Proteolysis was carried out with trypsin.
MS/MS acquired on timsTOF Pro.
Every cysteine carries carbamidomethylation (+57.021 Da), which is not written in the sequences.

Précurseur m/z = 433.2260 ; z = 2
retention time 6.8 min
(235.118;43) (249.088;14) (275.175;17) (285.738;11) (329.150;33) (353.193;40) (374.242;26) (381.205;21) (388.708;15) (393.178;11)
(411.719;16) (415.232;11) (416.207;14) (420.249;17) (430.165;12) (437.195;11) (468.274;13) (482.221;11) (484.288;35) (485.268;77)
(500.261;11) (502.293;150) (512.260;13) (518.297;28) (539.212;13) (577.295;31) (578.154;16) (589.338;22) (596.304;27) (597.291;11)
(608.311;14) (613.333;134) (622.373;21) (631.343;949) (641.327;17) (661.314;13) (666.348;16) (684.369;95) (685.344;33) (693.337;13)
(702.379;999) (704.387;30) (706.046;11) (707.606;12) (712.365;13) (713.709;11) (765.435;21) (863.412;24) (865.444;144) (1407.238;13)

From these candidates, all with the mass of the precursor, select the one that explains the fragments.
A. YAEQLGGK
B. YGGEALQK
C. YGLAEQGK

Which one? A, YAEQLGGK.

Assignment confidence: confident
Assigned peaks:
374.242 y4
485.268 y5-NH3
502.293 y5
613.333 y6-H2O
631.343 y6
684.369 y7-H2O
685.344 y7-NH3
702.379 y7
865.444 precursor